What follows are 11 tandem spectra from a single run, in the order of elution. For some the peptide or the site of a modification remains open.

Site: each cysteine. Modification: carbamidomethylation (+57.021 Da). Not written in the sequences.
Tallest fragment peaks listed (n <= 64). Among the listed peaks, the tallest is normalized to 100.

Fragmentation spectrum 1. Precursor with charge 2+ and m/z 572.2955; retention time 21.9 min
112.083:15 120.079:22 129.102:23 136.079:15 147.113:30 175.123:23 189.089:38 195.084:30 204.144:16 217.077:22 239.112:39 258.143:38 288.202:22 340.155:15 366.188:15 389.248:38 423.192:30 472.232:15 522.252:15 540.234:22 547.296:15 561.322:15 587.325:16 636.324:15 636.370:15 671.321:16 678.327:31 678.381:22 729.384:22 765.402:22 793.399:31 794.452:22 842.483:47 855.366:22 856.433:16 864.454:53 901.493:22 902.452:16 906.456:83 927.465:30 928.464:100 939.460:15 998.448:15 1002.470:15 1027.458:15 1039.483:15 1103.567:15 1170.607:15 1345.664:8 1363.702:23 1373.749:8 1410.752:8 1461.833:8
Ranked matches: unknown
Neutral mass: 1142.576 Da

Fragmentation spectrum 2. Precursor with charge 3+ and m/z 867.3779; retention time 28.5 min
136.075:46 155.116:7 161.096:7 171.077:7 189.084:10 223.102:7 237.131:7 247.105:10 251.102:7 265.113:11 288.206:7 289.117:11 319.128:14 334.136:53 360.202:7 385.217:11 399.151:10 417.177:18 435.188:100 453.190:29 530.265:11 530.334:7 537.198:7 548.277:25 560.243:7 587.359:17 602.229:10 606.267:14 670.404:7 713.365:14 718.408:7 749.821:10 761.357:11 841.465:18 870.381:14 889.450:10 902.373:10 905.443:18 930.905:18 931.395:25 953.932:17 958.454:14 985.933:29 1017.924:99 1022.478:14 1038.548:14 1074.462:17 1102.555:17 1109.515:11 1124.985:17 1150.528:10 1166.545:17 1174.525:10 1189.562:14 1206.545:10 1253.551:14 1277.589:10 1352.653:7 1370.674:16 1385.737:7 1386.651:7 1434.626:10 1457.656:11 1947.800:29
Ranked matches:
#1 TSYTISSGSMSGGMSGGM(ox)GGGM(ox)GGGIRK (confidence 0.85)
Neutral mass: 2599.112 Da
Order not shown by the fragments: T1-S2, S9-S11, G12-M14, G17-M18, G19-M22, G24-K28
Peak assignments:
| m/z | ion |
|---|---|
| 136.075 | Y immonium |
| 171.077 | b2-H2O |
| 189.084 | b2 |
| 251.102 | internal SY |
| 334.136 | b3-H2O |
| 435.188 | b4-H2O |
| 453.190 | b4 |
| 530.334 | y5 |
| 548.277 | b5-H2O |
| 587.359 | y6 |
| 749.821 | y17++ |
| 870.381 | y20-CH4SO++ |
| 902.373 | y20++ |
| 905.443 | y10 |
| 930.905 | y21++ |
| 1017.924 | y23++ |
| 1074.462 | y24++ |
| 1109.515 | y12 |
| 1124.985 | y25++ |
| 1166.545 | y13 |
| 1174.525 | y26-CH4SO++ |
| 1189.562 | y14-CH4SO |
| 1206.545 | y26++ |
| 1253.551 | y14 |
| 1947.800 | y22 |

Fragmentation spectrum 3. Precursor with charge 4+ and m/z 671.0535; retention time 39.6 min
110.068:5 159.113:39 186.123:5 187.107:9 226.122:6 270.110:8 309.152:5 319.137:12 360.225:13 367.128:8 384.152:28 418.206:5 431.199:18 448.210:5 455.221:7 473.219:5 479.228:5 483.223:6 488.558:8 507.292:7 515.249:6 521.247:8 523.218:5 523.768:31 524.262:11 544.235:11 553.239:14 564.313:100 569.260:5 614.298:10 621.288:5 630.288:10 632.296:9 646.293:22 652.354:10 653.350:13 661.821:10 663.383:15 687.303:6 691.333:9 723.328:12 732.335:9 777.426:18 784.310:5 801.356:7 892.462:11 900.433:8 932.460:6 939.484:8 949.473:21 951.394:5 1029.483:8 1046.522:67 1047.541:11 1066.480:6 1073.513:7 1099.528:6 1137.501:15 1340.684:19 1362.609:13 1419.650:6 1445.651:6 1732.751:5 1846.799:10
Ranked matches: no reliable match
Neutral mass: 2680.185 Da

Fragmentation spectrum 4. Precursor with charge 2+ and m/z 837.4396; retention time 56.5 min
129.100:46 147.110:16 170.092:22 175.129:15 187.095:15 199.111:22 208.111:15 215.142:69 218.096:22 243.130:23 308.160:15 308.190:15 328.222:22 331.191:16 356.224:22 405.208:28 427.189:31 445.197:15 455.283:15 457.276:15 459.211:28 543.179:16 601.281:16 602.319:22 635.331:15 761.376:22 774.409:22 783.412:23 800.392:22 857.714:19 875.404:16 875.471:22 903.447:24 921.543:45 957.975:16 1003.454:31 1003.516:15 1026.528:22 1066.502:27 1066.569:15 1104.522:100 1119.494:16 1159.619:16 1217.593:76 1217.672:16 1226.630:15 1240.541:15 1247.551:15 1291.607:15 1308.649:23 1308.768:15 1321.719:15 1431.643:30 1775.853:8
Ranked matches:
#1 EITLLTQNLQDETR (confidence 0.75)
Neutral mass: 1672.865 Da
Peak assignments:
| m/z | ion |
|---|---|
| 215.142 | a2 |
| 243.130 | b2 |
| 328.222 | internal ITL |
| 405.208 | y3 |
| 761.376 | y6 |
| 875.404 | y7 |
| 1104.522 | y9 |
| 1217.593 | y10 |

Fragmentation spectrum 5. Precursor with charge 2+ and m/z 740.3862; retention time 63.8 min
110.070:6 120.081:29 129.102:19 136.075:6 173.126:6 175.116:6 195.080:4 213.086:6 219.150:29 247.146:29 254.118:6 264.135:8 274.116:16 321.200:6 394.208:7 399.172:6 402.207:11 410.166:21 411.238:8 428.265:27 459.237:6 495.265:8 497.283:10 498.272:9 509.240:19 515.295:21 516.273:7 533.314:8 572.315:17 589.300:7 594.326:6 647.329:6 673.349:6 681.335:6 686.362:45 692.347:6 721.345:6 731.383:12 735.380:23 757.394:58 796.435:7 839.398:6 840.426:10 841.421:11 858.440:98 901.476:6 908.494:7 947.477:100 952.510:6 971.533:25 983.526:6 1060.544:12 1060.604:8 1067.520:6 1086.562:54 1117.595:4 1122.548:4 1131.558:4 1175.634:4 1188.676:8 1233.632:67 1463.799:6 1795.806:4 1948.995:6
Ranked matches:
#1 FVFDAVKHTIM(ox)R (confidence 0.30)
Neutral mass: 1478.758 Da
Peak assignments:
| m/z | ion |
|---|---|
| 110.070 | H immonium |
| 120.081 | F immonium |
| 175.116 | y1 |
| 219.150 | a2 |
| 247.146 | b2 |
| 394.208 | b3 |
| 509.240 | b4 |
| 673.349 | y5 |
| 731.383 | precursor-H2O++ |
| 971.533 | y8 |
| 1086.562 | y9 |
| 1233.632 | y10 |

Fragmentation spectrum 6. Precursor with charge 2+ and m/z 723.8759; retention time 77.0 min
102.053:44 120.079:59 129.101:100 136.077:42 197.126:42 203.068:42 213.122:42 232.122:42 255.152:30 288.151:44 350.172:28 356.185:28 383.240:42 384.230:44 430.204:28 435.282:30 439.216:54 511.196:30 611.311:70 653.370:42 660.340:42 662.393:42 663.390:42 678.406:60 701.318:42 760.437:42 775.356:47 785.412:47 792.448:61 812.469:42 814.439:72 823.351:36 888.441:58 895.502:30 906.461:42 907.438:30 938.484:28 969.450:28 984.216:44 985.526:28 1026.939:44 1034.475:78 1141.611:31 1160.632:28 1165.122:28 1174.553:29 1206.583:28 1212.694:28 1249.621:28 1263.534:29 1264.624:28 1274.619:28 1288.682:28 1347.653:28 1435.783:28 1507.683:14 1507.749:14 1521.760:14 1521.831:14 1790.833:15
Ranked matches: no confident match
Neutral mass: 1445.737 Da

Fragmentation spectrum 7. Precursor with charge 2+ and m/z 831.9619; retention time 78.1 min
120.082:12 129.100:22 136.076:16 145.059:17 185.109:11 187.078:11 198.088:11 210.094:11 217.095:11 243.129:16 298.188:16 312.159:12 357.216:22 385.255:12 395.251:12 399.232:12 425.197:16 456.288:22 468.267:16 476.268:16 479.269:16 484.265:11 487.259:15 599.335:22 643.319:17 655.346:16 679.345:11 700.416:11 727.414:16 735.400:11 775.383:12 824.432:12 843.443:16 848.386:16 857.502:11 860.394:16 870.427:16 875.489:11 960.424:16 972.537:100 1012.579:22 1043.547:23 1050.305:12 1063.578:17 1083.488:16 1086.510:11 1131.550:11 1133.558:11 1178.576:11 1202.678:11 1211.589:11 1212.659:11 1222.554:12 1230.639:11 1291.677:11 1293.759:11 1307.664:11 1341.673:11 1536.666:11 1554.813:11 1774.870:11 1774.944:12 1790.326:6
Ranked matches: unknown
Neutral mass: 1661.909 Da

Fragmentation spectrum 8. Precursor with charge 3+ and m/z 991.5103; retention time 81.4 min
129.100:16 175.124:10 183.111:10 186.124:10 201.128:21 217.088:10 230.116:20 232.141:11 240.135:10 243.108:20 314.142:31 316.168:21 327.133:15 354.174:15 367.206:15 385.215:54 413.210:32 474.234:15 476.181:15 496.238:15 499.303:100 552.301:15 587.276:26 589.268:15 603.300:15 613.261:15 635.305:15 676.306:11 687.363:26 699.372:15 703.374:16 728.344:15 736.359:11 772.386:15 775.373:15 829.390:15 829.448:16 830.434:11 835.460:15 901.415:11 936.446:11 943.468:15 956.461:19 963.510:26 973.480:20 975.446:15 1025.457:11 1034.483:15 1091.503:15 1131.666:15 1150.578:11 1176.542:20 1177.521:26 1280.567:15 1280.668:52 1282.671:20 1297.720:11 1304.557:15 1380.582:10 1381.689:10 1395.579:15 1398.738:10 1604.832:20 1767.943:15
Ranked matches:
#1 AGGAGVPAFFTATGYGTLIQEGGSPIKYNK (confidence 0.60)
Neutral mass: 2971.509 Da
Peak assignments:
| m/z | ion |
|---|---|
| 129.100 | y1-H2O |
| 314.142 | b5 |
| 385.215 | a6 |
| 413.210 | b6 |
| 552.301 | y4 |
| 963.510 | y9 |
| 1280.668 | y24++ |
| 1604.832 | y15 |
| 1767.943 | y16 |

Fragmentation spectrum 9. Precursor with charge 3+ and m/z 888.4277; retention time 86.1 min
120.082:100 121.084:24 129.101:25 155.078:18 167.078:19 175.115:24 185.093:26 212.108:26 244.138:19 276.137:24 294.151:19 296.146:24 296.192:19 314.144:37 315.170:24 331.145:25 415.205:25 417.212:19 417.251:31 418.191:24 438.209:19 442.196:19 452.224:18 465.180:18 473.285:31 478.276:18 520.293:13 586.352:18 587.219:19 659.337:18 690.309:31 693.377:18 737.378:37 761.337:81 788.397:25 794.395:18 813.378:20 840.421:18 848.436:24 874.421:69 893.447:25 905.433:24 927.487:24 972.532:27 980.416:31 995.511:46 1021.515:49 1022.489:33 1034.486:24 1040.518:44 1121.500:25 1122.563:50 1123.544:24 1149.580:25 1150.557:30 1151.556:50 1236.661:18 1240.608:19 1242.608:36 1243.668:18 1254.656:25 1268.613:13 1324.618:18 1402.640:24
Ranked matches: none found
Neutral mass: 2662.261 Da

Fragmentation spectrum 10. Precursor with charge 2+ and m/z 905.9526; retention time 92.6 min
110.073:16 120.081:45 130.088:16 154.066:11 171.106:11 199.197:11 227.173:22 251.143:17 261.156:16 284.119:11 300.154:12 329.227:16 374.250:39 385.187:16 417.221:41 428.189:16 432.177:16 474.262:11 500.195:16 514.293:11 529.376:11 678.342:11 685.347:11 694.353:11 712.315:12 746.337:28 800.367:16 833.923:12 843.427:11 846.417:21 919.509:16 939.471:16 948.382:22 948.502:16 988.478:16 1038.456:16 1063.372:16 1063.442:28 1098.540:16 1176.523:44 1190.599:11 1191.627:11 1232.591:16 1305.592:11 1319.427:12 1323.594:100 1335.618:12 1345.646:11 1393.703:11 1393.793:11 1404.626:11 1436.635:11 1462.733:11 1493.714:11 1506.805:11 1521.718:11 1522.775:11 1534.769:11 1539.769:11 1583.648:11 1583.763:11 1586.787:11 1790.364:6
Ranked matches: none found
Neutral mass: 1809.891 Da

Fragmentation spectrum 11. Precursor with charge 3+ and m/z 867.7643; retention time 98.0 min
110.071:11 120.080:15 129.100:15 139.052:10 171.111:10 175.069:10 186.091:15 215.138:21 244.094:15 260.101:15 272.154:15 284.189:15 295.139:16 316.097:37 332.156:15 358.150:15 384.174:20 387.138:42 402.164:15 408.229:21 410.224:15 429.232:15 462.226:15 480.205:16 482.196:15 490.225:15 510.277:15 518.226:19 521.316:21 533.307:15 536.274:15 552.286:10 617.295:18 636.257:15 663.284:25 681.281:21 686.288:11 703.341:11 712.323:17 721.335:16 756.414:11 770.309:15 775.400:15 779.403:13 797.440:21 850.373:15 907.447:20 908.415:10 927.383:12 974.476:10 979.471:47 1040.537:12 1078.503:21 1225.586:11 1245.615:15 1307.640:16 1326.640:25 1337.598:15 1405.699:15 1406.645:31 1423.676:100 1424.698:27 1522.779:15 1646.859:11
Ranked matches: unidentified
Neutral mass: 2600.271 Da

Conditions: The sample comes from Cyprinus carpio. The study examines how common carp skin mucus proteins change after exposure to the ciliate parasite Ichthyophthirius multifiliis. Fish were exposed by cohabitation with naturally infected gourami, and their skin mucus was sampled at 1 and 9 days post-exposure, alongside non-exposed controls (3 fish per group). Recorded for this sample: material: skin mucus; treatment: Ichthyophthirius multifiliis exposure by cohabitation; time: 1 day post-exposure; group: exposed 1 day. Enzyme used for proteolysis: trypsin. Analysis was carried out on TripleTOF 5600.